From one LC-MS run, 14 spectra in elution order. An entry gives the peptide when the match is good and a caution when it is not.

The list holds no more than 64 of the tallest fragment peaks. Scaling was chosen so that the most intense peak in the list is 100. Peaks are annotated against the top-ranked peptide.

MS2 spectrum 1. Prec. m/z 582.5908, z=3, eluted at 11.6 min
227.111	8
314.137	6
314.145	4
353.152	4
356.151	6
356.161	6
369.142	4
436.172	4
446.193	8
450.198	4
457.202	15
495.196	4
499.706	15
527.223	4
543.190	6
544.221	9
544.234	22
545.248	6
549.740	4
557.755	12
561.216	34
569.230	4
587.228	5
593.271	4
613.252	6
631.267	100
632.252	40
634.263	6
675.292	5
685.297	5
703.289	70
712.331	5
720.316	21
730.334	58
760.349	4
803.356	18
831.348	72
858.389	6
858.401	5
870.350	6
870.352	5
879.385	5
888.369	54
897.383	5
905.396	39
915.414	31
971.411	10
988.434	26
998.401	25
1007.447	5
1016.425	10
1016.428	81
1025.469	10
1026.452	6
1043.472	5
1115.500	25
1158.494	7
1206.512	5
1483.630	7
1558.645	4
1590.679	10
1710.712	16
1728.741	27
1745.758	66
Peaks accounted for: 227.111 [y2+], 356.161 [y3+], 457.202 [y4+], 544.234 [y5+], 631.267 [y6+], 730.334 [y7+], 858.401 [y8+], 915.414 [y9+], 1043.472 [y10+], 557.755 [y11++], 593.271 [y12++], 446.193 [b4+], 561.216 [b5+], 632.252 [b6+], 703.289 [b7+], 831.348 [b8+], 888.369 [b9+], 1016.428 [b10+], 1115.500 [b11+], 1590.679 [b16+], 613.252 [y6-H2O+], 712.331 [y7-H2O+], 1025.469 [y10-H2O+], 1026.452 [y10-NH3+], 870.352 [b9-H2O+], 436.172 [b9-NH3++], 499.706 [b10-H2O++], 549.740 [b11-NH3++], 675.292 [a7+], 803.356 [a8+], 988.434 [a10+], 1745.758 [precursor+], 314.145 [QGQ internal]
Potential peptides:
  HNGHDAAQGQVSSTEAH (0.99)
Mods: none; Chemical formula: C69H104N26O28; Monoisotopic mass: 1744.7513 Da

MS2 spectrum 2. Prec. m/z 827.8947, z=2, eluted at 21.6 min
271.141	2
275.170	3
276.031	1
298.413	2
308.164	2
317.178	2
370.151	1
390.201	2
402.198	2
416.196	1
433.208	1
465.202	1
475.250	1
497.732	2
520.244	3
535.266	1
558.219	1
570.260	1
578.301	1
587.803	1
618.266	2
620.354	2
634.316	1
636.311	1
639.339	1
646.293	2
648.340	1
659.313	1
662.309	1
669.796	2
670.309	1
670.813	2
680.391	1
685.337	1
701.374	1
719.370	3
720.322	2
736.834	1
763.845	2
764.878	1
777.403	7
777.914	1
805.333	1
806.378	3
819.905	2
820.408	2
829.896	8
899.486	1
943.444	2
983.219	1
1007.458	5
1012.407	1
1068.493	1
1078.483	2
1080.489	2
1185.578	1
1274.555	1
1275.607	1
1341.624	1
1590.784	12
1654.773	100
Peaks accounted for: 275.170 [y3+], 390.201 [y4+], 1007.458 [y10+], 1078.483 [y11+], 669.796 [y13++], 720.322 [y14++], 763.845 [y15++], 317.178 [b3+], 648.340 [b6+], 719.370 [b7+], 497.732 [b9++], 943.444 [y10-CH4SO+], 701.374 [b7-H2O+], 1654.773 [precursor+]
Potential peptides:
  KSTPYAAQM(+15.99)AAEDAGK (0.90)
Mods: oxidation on M9; Chemical formula: C69H111N19O26S; Monoisotopic mass: 1653.7668 Da

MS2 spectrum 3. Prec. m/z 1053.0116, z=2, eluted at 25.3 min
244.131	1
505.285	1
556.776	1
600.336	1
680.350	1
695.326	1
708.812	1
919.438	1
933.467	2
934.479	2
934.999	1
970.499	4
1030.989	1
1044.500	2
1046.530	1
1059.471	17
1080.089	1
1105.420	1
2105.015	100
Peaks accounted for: 600.336 [b6+], 1044.500 [precursor-NH3++], 2105.015 [precursor+]
Potential peptides:
  GKVTDVENNPPTAYDETVR (0.60)

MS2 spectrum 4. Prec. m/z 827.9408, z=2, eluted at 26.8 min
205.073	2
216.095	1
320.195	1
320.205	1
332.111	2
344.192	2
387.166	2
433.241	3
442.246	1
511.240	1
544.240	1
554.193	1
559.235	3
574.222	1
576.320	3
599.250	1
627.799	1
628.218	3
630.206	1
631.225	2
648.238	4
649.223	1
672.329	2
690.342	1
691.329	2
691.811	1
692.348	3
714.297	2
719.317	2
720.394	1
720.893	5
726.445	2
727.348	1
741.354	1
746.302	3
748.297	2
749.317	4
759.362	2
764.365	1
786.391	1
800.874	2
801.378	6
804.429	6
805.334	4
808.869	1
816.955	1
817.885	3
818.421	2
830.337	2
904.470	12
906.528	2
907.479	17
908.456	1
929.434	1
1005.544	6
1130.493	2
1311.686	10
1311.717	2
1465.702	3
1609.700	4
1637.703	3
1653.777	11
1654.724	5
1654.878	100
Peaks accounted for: 726.445 [y6+], 1311.686 [y12+], 720.394 [y13++], 216.095 [b2+], 344.192 [b3+], 801.378 [b8+], 929.434 [b9+], 627.799 [b12++], 1654.878 [precursor+]
Potential peptides:
  SQKPASSDQPVEILR (0.90)
Mods: none; Chemical formula: C70H119N21O25; Monoisotopic mass: 1653.8686 Da

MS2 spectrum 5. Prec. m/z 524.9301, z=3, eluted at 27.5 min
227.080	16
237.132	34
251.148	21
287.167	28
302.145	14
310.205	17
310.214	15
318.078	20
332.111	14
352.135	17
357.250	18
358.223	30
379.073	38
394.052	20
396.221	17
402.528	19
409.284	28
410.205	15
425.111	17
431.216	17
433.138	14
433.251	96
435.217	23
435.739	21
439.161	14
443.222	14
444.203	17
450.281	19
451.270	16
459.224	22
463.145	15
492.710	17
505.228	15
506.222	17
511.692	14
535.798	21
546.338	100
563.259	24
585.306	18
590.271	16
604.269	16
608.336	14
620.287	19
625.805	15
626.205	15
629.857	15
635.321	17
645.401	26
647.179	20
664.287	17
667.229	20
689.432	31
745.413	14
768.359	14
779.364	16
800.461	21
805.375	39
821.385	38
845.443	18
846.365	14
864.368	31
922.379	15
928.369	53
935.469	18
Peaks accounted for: 928.369 [y8+], 620.287 [y11++], 237.132 [b2+], 433.251 [b4+], 546.338 [b5+], 645.401 [b6+], 287.167 [y3-CH4SO+], 864.368 [y8-CH4SO+]
Potential peptides:
  HVPVLVSEDM(+15.99)VGM(+15.99)K (0.90)
Mods: oxidation on M10 and oxidation on M13; Chemical formula: C67H113N17O22S2; Monoisotopic mass: 1571.7688 Da

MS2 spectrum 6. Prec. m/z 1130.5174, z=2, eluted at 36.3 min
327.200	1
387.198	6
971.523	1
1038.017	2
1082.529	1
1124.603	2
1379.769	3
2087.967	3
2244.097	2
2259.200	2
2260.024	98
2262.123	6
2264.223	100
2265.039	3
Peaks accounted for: 387.198 [y3+], 2087.967 [y18+], 2260.024 [precursor+]
Potential peptides:
  GDIINGMDFNEAERVPDPDR (0.60)

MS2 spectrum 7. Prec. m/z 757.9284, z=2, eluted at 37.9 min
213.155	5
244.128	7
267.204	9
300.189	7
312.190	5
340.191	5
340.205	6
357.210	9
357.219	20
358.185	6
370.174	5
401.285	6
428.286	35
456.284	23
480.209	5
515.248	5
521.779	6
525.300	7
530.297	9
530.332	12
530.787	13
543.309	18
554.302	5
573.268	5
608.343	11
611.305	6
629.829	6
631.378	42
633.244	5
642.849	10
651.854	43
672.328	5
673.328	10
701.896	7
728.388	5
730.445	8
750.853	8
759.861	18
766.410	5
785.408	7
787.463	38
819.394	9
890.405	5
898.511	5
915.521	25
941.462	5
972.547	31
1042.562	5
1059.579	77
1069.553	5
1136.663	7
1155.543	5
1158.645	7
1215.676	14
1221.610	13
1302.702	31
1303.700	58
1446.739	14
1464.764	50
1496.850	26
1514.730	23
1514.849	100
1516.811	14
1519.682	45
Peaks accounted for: 401.285 [y3+], 530.332 [y4+], 631.378 [y5+], 730.445 [y6+], 787.463 [y7+], 915.521 [y8+], 972.547 [y9+], 1059.579 [y10+], 530.297 [y10++], 1158.645 [y11+], 1215.676 [y12+], 608.343 [y12++], 1302.702 [y13+], 651.854 [y13++], 300.189 [b3+], 357.210 [b4+], 456.284 [b5+], 543.309 [b6+], 728.388 [b8+], 785.408 [b9+], 898.511 [y8-NH3+], 1042.562 [y10-NH3+], 521.779 [y10-NH3++], 642.849 [y13-H2O++], 525.300 [b6-H2O+], 428.286 [a5+], 1514.849 [precursor+], 244.128 [VSG internal]
Potential peptides:
  LVSGVSGQGVTELLR (0.99)
Mods: none; Chemical formula: C65H115N19O22; Monoisotopic mass: 1513.8464 Da

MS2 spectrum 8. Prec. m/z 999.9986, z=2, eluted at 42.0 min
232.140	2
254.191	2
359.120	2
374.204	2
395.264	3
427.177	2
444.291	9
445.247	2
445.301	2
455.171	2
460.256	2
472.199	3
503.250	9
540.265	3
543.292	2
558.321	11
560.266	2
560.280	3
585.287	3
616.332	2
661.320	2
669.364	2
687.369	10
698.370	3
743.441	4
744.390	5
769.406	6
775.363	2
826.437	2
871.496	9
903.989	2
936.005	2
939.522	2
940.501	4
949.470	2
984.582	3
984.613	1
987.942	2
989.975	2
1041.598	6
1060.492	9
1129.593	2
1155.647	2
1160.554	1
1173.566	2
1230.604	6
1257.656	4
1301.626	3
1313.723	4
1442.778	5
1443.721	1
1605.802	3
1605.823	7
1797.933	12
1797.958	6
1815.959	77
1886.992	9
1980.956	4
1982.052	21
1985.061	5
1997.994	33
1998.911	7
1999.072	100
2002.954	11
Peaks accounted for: 460.256 [y4+], 1060.492 [y10+], 1173.566 [y11+], 1230.604 [y12+], 1301.626 [y13+], 472.199 [b4+], 585.287 [b5+], 698.370 [b6+], 769.406 [b7+], 826.437 [b8+], 939.522 [b9+], 455.171 [b4-NH3+]
Potential peptides:
  LNDEILAGLGADDIEGEVR (0.90)
Mods: none; Chemical formula: C84H139N23O33; Monoisotopic mass: 1997.9906 Da
Apparently also in the isolation window: IAPIYEGTNGIQAIDLVGR, 2+, precursor 1000.54. Ions: 232.140 [y2+], 395.264 [b4+], 444.291 [y4+], 687.369 [b6+], 743.441 [y7+], 744.390 [b7+], 871.496 [y8+], 984.582 [y9+], 1041.598 [y10+], 1129.593 [b11+], 1155.647 [y11+], 1313.723 [y13+], 1605.823 [y15+], 1815.959 [y17+], 1886.992 [y18+]

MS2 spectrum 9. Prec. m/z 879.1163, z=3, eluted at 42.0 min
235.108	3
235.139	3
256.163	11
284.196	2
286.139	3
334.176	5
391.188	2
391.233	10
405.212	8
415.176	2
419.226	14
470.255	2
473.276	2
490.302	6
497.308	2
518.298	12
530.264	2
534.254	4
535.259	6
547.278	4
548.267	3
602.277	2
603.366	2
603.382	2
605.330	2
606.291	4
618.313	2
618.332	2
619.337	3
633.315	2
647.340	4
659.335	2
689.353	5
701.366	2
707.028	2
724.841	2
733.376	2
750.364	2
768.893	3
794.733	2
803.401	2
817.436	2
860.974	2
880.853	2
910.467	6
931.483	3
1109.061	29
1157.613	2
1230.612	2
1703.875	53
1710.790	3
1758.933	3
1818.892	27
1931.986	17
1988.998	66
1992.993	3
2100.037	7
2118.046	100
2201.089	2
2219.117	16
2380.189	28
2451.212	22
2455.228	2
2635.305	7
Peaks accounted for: 490.302 [y4+], 603.382 [y5+], 659.335 [y12++], 1703.875 [y16+], 1818.892 [y17+], 1931.986 [y18+], 1988.998 [y19+], 2118.046 [y20+], 1109.061 [y21++], 2380.189 [y22+], 2451.212 [y23+], 256.163 [b3+], 419.226 [b4+], 518.298 [b5+], 647.340 [b6+], 817.436 [b8+], 473.276 [y4-NH3+], 2100.037 [y20-H2O+], 391.233 [a4+], 235.108 [AY internal], 286.139 [VEG internal], 334.176 [AYV internal]
Potential peptides:
  AIAYVEGLDPAAFAGAEDRDITLTR (0.90)
Mods: none; Chemical formula: C116H183N31O39; Monoisotopic mass: 2634.3289 Da

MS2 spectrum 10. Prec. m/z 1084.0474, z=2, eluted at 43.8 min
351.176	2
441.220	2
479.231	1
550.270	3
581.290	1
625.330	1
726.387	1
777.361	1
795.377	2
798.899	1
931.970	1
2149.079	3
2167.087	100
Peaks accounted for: 441.220 [y3+], 625.330 [y5+], 726.387 [y6+], 351.176 [b4+], 479.231 [b5+], 550.270 [b6+], 795.377 [b9+], 777.361 [b9-H2O+], 798.899 [b17-NH3++], 2167.087 [precursor+]
Potential peptides:
  VGGHQASSASLTTIMTALYMK (0.90)
Mods: none; Chemical formula: C93H155N25O30S2; Monoisotopic mass: 2166.0813 Da

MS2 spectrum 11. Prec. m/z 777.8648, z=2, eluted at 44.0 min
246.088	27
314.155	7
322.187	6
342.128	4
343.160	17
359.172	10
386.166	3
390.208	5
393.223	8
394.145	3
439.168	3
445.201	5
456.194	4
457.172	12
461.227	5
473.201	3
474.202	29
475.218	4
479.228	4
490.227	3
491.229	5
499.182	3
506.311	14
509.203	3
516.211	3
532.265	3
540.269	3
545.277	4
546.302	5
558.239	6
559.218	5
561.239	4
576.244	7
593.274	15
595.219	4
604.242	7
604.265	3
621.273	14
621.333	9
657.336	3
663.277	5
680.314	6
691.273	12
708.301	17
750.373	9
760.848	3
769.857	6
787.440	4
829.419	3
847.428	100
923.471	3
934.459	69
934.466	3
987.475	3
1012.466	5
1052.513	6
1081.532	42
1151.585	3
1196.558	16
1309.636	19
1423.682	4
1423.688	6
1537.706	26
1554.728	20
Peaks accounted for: 322.187 [y2+], 393.223 [y3+], 506.311 [y4+], 621.333 [y5+], 750.373 [y6+], 847.428 [y7+], 934.466 [y8+], 1081.532 [y9+], 1196.558 [y10+], 1309.636 [y11+], 1423.688 [y12+], 246.088 [b2+], 359.172 [b3+], 474.202 [b4+], 621.273 [b5+], 708.301 [b6+], 829.419 [y7-H2O+], 532.265 [y9-H2O++], 456.194 [b4-H2O+], 457.172 [b4-NH3+], 604.242 [b5-NH3+], 691.273 [b6-NH3+], 593.274 [a5+], 1554.728 [precursor+], 342.128 [PED internal], 343.160 [NLD internal], 490.227 [NLDF internal]
Potential peptides:
  MNLDFSPEDLAFR (0.99)
Mods: none; Chemical formula: C69H103N17O22S; Monoisotopic mass: 1553.7184 Da

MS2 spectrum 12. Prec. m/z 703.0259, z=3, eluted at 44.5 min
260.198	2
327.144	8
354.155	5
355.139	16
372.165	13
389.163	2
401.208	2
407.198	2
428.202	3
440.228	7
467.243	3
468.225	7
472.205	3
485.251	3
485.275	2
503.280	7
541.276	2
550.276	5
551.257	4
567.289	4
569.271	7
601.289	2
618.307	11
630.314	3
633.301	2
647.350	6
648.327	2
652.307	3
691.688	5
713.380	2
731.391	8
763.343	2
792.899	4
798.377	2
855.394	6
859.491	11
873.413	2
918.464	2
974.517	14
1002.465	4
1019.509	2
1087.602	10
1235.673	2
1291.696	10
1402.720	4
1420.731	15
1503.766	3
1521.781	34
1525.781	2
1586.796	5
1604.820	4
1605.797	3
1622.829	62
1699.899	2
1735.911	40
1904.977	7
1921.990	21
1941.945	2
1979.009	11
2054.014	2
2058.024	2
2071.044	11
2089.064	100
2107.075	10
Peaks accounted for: 260.198 [y2+], 503.280 [y4+], 618.307 [y5+], 731.391 [y6+], 859.491 [y7+], 974.517 [y8+], 1087.602 [y9+], 1291.696 [y11+], 1420.731 [y12+], 1521.781 [y13+], 1622.829 [y14+], 1735.911 [y15+], 1921.990 [y16+], 1979.009 [y17+], 372.165 [b3+], 485.251 [b4+], 873.413 [b8+], 485.275 [y4-H2O+], 601.289 [y5-NH3+], 713.380 [y6-H2O+], 1402.720 [y12-H2O+], 1503.766 [y13-H2O+], 1605.797 [y14-NH3+], 1904.977 [y16-NH3+], 354.155 [b3-H2O+], 355.139 [b3-NH3+], 467.243 [b4-H2O+], 468.225 [b4-NH3+], 569.271 [b5-NH3+], 798.377 [b7-H2O+], 855.394 [b8-H2O+], 1002.465 [b9-H2O+], 1586.796 [b14-H2O+], 2107.075 [precursor+], 472.205 [IDEN internal]
Potential peptides:
  QGWLTTEGFLDKIDENLK (0.99)
Mods: none; Chemical formula: C95H147N23O31; Monoisotopic mass: 2106.0633 Da

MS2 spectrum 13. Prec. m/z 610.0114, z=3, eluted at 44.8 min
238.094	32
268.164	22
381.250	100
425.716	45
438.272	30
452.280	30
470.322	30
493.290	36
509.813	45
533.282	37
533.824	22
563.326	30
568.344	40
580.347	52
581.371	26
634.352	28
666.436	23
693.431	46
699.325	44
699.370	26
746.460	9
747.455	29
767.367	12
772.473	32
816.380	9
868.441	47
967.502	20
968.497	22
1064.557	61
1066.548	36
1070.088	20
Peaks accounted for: 868.441 [y8+], 967.502 [y9+], 1064.557 [y10+], 580.347 [b6+], 693.431 [b7+], 425.716 [y8-H2O++], 563.326 [b6-NH3+], 746.460 [b8-H2O+], 268.164 [PVA internal], 381.250 [ALPV internal], 968.497 [y9+ M+1]
Potential peptides:
  QALPVALAPVGLTGMYAR (0.90)
Mods: none; Chemical formula: C83H138N22O22S; Monoisotopic mass: 1827.0077 Da

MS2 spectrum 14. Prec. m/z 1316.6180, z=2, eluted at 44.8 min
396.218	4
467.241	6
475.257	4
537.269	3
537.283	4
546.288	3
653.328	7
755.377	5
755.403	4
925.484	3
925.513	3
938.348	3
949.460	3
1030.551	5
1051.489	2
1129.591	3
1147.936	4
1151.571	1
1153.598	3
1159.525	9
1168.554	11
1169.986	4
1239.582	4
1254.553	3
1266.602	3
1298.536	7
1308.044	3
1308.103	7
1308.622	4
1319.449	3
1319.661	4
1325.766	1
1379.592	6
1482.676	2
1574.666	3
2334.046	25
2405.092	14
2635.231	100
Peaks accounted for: 537.283 [y4+], 755.377 [y6+], 925.484 [y8+], 1151.571 [y10+], 1266.602 [y11+], 2334.046 [y20+], 2405.092 [y21+], 396.218 [b5+], 653.328 [b7+], 1051.489 [b10+], 1308.103 [precursor-NH3++]
Potential peptides:
  GVAAPQEPDWSDLDPEGLAFAYQR (0.90)
Mods: none; Chemical formula: C118H170N30O39; Monoisotopic mass: 2631.2241 Da

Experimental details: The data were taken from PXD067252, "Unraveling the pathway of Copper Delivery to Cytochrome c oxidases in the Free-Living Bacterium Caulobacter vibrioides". The sample material stems from Caulobacter vibrioides NA1000. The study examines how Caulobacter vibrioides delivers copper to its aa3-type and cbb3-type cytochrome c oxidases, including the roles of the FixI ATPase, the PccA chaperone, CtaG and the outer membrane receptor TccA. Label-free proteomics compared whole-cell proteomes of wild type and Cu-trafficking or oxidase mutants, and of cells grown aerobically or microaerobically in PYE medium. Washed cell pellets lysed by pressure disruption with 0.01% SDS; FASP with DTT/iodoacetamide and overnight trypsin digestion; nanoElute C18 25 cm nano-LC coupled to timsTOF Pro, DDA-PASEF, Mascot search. Sample details: strain: NA1000; material: whole cells. Cleaved with trypsin. Spectra from timsTOF Pro.